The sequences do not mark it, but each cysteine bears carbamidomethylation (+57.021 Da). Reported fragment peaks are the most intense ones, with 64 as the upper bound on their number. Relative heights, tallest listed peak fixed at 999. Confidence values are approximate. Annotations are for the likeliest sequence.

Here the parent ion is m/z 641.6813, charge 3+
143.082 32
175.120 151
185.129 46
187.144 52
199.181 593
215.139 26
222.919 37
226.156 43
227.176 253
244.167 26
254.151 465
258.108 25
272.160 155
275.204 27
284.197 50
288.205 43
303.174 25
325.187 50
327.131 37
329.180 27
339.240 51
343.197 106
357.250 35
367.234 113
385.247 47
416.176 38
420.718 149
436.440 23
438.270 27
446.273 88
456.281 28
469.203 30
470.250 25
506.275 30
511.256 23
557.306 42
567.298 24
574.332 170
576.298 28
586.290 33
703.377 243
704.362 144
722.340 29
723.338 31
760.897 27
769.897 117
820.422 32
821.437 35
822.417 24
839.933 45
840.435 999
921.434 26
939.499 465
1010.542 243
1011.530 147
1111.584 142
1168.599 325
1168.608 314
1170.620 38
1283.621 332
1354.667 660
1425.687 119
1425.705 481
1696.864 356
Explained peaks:
| m/z | ion |
|---|---|
| 175.120 | y1 |
| 288.205 | y2 |
| 446.273 | y4 |
| 574.332 | y5 |
| 703.377 | y6 |
| 840.435 | y7 |
| 420.718 | y7++ |
| 939.499 | y8 |
| 470.250 | y8++ |
| 1010.542 | y9 |
| 1111.584 | y10 |
| 1168.608 | y11 |
| 1283.621 | y12 |
| 1354.667 | y13 |
| 1425.705 | y14 |
| 769.897 | y15++ |
| 820.422 | y16++ |
| 1696.864 | y17 |
| 227.176 | b2 |
| 284.197 | b3 |
| 385.247 | b4 |
| 557.306 | y5-NH3 |
| 822.417 | y7-H2O |
| 576.298 | y11-NH3++ |
| 704.362 | y14-H2O++ |
| 760.897 | y15-H2O++ |
| 839.933 | y17-H2O++ |
| 367.234 | b4-H2O |
| 199.181 | a2 |
| 357.250 | a4 |
| 143.082 | int(AA) |
| 185.129 | int(LA) |
| 187.144 | int(TL-CO) |
| 215.139 | int(TL) |
| 254.151 | int(LGT-H2O) |
| 258.108 | int(EQ) |
| 272.160 | int(LGT) |
| 329.180 | int(GTAV) |
| 343.197 | int(GTLA) |
| 416.176 | int(EQSA) |
Leading candidate: ILGTLAADGTAVHEQSALR
P(correct): 99%
Also possible: none close
PTMs: none
Chemical formula: C82H139N25O28
Monoisotopic mass: 1922.0221 Da
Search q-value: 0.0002
Neutral mass: 1922.022 Da
Order not shown by the fragments: S16-A17

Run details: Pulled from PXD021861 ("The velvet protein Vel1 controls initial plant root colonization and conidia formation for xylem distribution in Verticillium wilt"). In terms of species, the sample is from Verticillium dahliae JR2. Sample details: strain: JR2; material: mycelium; medium: potato dextrose medium; time: 72 h growth; extract: GFP-Trap affinity pull-down. The sample was digested using trypsin. Acquisition was done on Q Exactive HF. These are deconvoluted peaks, so an ion of higher charge, the precursor included, can appear at its 1+ m/z.